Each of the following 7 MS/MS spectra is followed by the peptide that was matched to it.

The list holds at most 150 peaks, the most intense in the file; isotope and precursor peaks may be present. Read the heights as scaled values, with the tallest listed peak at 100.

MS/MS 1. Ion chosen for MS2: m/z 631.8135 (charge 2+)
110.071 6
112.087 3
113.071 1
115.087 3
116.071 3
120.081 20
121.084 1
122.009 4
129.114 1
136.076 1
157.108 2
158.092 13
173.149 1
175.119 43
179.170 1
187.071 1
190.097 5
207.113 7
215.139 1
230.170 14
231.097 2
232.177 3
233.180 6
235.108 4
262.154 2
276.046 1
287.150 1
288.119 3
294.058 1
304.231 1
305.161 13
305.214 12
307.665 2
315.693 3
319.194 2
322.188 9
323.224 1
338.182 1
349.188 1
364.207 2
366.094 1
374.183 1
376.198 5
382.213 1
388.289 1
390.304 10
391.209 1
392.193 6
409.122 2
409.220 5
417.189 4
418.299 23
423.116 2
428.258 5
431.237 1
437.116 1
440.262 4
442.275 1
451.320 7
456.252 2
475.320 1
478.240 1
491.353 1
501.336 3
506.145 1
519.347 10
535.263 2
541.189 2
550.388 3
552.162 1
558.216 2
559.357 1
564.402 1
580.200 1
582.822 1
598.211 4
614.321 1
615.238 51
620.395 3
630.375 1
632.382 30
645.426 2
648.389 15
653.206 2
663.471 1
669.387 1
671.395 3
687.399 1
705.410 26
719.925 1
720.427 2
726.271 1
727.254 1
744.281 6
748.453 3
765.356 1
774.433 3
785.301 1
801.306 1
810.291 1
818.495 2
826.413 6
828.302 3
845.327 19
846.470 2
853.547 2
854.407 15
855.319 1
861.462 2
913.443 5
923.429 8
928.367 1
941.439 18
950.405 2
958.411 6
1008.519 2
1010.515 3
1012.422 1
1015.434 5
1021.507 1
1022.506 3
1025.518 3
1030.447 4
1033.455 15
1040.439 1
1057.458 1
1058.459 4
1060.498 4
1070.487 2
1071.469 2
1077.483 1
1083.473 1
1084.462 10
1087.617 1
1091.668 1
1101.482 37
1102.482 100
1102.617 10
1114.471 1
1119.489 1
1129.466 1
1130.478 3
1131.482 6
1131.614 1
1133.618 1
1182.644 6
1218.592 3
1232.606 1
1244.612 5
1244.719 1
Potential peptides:
1) [+304.2071]-LTEGC[+45.9877]SFR [highly likely, 90%]
Fragment annotation: 112.087 = imm. R-NH3; 120.081 = imm. F; 121.084 = imm. F+i; 129.114 = imm. R; 157.108 = y1-H2O; 158.092 = y1-NH3; 175.119 = y1; 187.071 = int. EG; 207.113 = int. SF-CO; 231.097 = int. TE; 235.108 = int. SF; 276.046 = int. GC[+45.9877]S-H2O; 288.119 = int. TEG; 294.058 = int. GC[+45.9877]S; 305.161 = y2-NH3; 305.214 = tag ion; 322.188 = y2; 390.304 = a1; 391.209 = y3-H2O; 392.193 = y3-NH3; 409.220 = y3; 418.299 = b1; 437.116 = int. TEGC[+45.9877]; 491.353 = a2; 501.336 = b2-H2O; 519.347 = b2; 541.189 = y4-NH3; 558.216 = y4; 598.211 = y5-NH3; 615.238 = y5; 620.395 = a3; 648.389 = b3; 687.399 = b4-H2O; 705.410 = b4; 726.271 = y6-H2O; 727.254 = y6-NH3; 744.281 = y6; 826.413 = a5; 828.302 = y7-NH3; 845.327 = y7; 854.407 = b5; 913.443 = a6; 923.429 = b6-H2O; 941.439 = b6

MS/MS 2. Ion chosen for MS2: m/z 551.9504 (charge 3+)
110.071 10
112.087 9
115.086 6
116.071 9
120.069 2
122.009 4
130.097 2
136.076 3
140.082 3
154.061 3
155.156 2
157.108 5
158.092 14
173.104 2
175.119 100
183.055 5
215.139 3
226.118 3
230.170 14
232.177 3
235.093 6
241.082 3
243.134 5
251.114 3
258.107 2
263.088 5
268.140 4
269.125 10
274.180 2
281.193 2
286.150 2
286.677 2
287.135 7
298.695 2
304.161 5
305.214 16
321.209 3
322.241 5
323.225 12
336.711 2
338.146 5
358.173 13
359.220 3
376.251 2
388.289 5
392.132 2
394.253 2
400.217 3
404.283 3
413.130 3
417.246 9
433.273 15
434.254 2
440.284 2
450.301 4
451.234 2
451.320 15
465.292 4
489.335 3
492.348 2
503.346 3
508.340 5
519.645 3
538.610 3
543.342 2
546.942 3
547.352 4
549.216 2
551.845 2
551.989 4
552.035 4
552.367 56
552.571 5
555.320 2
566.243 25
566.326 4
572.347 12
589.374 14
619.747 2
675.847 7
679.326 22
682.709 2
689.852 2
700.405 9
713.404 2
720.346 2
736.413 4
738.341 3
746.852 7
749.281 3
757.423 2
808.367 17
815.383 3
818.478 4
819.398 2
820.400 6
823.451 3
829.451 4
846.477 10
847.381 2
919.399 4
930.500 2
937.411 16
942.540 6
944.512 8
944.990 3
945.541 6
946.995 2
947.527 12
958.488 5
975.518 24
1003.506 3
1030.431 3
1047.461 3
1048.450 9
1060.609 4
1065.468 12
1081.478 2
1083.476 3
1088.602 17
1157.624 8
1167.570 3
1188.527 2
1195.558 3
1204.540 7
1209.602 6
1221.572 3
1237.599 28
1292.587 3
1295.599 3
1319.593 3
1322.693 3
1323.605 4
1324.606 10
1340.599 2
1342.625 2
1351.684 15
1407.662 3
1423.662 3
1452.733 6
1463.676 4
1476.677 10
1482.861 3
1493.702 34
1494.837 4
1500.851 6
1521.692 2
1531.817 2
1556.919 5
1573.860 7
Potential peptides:
1) [+304.2071]-QRQEELC[+45.9877]LER [highly likely, 90%]
Fragment annotation: 112.087 = imm. R-NH3; 157.108 = y1-H2O; 158.092 = y1-NH3; 175.119 = y1; 215.139 = int. EL-CO; 235.093 = int. LC[+45.9877]-CO; 243.134 = int. EL; 258.107 = int. QE; 263.088 = int. LC[+45.9877]; 286.150 = y2-H2O; 286.677 = b2-NH3^2; 287.135 = y2-NH3; 304.161 = y2; 305.214 = tag ion; 359.220 = b3^2; 392.132 = int. ELC[+45.9877]; 400.217 = y3-NH3; 417.246 = y3; 433.273 = b1; 549.216 = y4-NH3; 566.243 = y4; 572.347 = b2-NH3; 589.374 = b2; 675.847 = b8^2; 679.326 = y5; 700.405 = b3-NH3; 808.367 = y6; 818.478 = a4; 829.451 = b4-NH3; 846.477 = b4; 919.399 = y7-H2O; 937.411 = y7; 947.527 = a5; 958.488 = b5-NH3; 975.518 = b5; 1047.461 = y8-H2O; 1048.450 = y8-NH3; 1060.609 = a6; 1065.468 = y8; 1088.602 = b6; 1204.540 = y9-NH3; 1209.602 = a7; 1221.572 = y9; 1237.599 = b7

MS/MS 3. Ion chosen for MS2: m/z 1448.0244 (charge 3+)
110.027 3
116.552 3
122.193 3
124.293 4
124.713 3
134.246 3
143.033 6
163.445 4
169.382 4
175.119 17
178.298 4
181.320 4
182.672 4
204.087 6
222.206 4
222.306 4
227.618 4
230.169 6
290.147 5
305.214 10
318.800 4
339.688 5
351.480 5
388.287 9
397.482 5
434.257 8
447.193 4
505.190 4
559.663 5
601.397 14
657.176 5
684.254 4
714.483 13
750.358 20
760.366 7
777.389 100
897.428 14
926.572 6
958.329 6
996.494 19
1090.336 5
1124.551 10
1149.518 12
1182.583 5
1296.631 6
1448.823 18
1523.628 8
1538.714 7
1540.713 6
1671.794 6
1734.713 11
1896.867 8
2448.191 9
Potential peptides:
1) (tmtpro)-ENSDFVQGNGADLQDPAK(tmtpro)IPDEEDQEDPYLNDR [highly likely, 90%]
Modified residues: a TMTpro tag on the N-terminus and a TMTpro tag on K18 | Theoretical neutral mass: 4341.0442 Da | Bond coverage: 12 of 32 | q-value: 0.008
Fragment annotation: 175.119 = y1; 290.147 = y2; 305.214 = tag ion; 434.257 = b1; 505.190 = int. EDPY; 601.397 = int. PAK(tmtpro); 714.483 = int. PAK(tmtpro)I; 750.358 = b4; 760.366 = y6-NH3; 777.389 = y6; 897.428 = b5; 996.494 = b6; 1124.551 = b7; 1149.518 = y9; 1538.714 = b12; 1734.713 = y14; 2448.191 = y18

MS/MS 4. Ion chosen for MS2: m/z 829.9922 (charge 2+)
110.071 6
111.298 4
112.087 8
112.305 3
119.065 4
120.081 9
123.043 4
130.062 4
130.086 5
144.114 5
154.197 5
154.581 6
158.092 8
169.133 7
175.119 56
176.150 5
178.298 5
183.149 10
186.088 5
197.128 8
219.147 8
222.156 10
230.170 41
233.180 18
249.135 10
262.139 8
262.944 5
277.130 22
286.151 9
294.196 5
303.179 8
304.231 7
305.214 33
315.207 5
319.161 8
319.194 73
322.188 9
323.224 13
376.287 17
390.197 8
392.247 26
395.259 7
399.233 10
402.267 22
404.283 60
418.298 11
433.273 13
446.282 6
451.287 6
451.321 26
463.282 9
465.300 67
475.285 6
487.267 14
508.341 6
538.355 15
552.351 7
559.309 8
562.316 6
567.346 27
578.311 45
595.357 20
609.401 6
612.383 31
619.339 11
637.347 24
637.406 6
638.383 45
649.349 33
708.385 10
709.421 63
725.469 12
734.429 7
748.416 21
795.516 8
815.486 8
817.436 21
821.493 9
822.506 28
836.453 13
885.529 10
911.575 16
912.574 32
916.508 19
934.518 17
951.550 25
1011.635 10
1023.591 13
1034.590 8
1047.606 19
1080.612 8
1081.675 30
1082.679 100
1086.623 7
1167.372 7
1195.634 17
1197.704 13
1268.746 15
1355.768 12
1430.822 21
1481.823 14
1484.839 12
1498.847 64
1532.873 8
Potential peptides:
1) (tmtpro)-SADAVSVIPVLQR [almost certain, 99%]
Modified residues: a TMTpro tag on the N-terminus | Theoretical neutral mass: 1657.9688 Da | Bond coverage: 9 of 12 | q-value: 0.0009
Fragment annotation: 112.087 = imm. R-NH3; 158.092 = y1-NH3; 175.119 = y1; 286.151 = y2-NH3; 303.179 = y2; 305.214 = tag ion; 392.247 = b1; 399.233 = y3-NH3; 463.282 = b2; 578.311 = b3; 595.357 = y5-NH3; 612.383 = y5; 649.349 = b4; 725.469 = y6; 748.416 = b5; 817.436 = b6-H2O; 911.575 = y8; 916.508 = b7-H2O; 934.518 = b7; 1047.606 = b8; 1081.675 = y10

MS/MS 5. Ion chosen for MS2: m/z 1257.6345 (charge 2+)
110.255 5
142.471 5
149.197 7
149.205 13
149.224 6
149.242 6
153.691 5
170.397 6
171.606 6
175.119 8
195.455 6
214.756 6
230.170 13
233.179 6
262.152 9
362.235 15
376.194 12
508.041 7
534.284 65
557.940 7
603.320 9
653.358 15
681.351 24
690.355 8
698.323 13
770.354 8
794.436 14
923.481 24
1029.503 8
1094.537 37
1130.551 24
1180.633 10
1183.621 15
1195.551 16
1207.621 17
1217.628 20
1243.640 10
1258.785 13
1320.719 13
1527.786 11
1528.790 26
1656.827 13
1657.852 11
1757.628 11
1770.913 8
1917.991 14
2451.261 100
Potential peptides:
1) (tmtpro)-GGDFLEGNIITGAQM(ox)SQVNSR [almost certain, 99%]
Modified residues: a TMTpro tag on the N-terminus and oxidation on M15 | Theoretical neutral mass: 2513.2505 Da | Bond coverage: 13 of 20 | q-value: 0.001
Fragment annotation: 175.119 = y1; 262.152 = y2; 362.235 = b1; 376.194 = y3; 534.284 = b3; 603.320 = y5; 653.358 = a4; 681.351 = b4; 690.355 = y6; 794.436 = b5; 923.481 = b6; 1029.503 = y10-CH4SO; 1094.537 = b8; 1130.551 = y11-CH4SO; 1207.621 = b9; 1243.640 = y12-CH4SO; 1320.719 = b10; 1527.786 = y15-CH4SO; 1656.827 = y16-CH4SO

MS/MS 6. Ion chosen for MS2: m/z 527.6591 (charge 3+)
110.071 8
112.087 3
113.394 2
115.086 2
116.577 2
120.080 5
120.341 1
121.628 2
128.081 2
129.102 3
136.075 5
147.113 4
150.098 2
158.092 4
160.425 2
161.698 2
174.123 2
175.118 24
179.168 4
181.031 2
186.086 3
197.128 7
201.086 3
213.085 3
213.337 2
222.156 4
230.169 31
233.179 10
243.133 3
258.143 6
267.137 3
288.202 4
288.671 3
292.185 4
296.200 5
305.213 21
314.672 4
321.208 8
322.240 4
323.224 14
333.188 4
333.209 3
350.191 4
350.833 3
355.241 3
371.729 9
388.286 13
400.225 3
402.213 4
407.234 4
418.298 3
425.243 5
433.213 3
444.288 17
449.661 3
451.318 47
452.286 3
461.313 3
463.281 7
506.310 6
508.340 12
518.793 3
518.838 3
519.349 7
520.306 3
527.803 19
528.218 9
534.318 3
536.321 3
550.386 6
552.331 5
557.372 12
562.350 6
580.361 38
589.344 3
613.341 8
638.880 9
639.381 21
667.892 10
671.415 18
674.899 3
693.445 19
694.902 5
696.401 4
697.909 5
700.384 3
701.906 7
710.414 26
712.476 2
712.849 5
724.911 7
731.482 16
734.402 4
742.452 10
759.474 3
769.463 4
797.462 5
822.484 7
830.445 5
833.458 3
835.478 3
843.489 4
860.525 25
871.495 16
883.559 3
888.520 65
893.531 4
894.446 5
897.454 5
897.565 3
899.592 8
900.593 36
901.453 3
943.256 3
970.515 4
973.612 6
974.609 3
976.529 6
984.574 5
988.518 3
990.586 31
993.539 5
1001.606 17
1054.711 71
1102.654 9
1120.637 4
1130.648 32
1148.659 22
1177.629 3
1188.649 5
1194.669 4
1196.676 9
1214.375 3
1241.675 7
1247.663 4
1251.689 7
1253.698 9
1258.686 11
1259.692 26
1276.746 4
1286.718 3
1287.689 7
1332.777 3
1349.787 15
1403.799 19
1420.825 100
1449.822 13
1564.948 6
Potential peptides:
1) (tmtpro)-RINAEIEK(tmtpro) [almost certain, 99%]
Modified residues: a TMTpro tag on the N-terminus and a TMTpro tag on K8 | Theoretical neutral mass: 1579.9543 Da | Bond coverage: 6 of 7 | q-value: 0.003
Fragment annotation: 112.087 = imm. R-NH3; 305.213 = tag ion; 371.729 = b4-NH3^2; 451.318 = y1; 461.313 = b1; 557.372 = b2-NH3; 562.350 = y2-H2O; 580.361 = y2; 671.415 = b3-NH3; 693.445 = y3; 731.482 = a4; 742.452 = b4-NH3; 759.474 = b4; 822.484 = y4; 860.525 = a5; 871.495 = b5-NH3; 888.520 = b5; 893.531 = y5; 973.612 = a6; 974.609 = a6+i; 984.574 = b6-NH3; 1001.606 = b6; 1102.654 = a7; 1120.637 = y7; 1130.648 = b7

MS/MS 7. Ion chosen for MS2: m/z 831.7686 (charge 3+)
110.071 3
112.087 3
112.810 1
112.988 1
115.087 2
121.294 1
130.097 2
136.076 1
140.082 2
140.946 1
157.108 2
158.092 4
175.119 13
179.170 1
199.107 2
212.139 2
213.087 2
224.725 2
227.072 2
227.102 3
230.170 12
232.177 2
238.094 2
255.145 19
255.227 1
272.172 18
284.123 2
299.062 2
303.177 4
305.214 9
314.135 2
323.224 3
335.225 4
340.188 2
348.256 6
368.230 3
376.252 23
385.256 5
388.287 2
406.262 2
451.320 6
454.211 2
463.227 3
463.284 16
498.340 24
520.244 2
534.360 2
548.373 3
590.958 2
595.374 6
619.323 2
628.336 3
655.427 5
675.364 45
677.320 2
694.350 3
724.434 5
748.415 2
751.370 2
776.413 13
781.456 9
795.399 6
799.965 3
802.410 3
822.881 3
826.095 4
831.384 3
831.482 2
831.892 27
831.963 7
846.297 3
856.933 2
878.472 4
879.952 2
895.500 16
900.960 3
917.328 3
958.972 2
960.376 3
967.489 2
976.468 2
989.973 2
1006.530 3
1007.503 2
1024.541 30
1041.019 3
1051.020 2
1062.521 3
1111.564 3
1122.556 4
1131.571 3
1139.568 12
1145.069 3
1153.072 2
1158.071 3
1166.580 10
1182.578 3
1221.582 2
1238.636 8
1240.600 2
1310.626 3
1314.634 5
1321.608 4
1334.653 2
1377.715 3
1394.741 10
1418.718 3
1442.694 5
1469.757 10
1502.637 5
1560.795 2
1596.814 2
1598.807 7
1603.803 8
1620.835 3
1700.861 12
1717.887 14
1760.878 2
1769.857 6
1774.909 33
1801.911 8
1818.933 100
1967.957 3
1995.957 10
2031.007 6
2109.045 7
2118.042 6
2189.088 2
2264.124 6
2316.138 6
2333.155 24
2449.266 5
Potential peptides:
1) (tmtpro)-ASPDTPPERVDENGPELLPR [almost certain, 99%]
Modified residues: a TMTpro tag on the N-terminus | Theoretical neutral mass: 2492.2832 Da | Bond coverage: 17 of 19 | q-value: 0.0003
Fragment annotation: 112.087 = imm. R-NH3; 157.108 = y1-H2O; 158.092 = y1-NH3; 175.119 = y1; 199.107 = int. TP; 213.087 = int. PD; 227.102 = int. PE; 255.145 = y2-NH3; 272.172 = y2; 284.123 = int. GPE; 305.214 = tag ion; 314.135 = int. PDT; 340.188 = int. PEL; 348.256 = a1; 368.230 = y3-NH3; 376.252 = b1; 385.256 = y3; 463.284 = b2; 498.340 = y4; 619.323 = b9-H2O^2; 628.336 = b9^2; 675.364 = b4; 694.350 = int. PPERVD; 724.434 = y6; 748.415 = a5; 776.413 = b5; 781.456 = y7; 802.410 = y14-NH3^2; 826.095 = p-NH3^3; 878.472 = y8-NH3; 895.500 = y8; 900.960 = y16-H2O^2; 958.972 = y17-NH3^2; 967.489 = y17^2; 989.973 = b16-NH3^2; 1006.530 = y9-H2O; 1024.541 = y9; 1051.020 = y19-NH3^2; 1111.564 = b18^2; 1139.568 = y10; 1238.636 = y11; 1377.715 = y12-NH3; 1394.741 = y12; 1469.757 = b11; 1598.807 = b12; 1603.803 = y14-NH3; 1620.835 = y14; 1700.861 = y15-NH3; 1717.887 = y15; 1769.857 = b14; 1801.911 = y16-NH3; 1818.933 = y16; 1967.957 = a16; 1995.957 = b16; 2031.007 = y18; 2109.045 = b17; 2118.042 = y19

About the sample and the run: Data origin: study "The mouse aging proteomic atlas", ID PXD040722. The sample was obtained from Mus musculus. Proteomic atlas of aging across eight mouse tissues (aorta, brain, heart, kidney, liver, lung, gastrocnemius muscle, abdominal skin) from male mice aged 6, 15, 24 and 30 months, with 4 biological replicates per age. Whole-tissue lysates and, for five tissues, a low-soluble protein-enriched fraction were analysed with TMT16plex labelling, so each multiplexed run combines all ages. Proteins were digested with trypsin. Recorded on Orbitrap Fusion Lumos.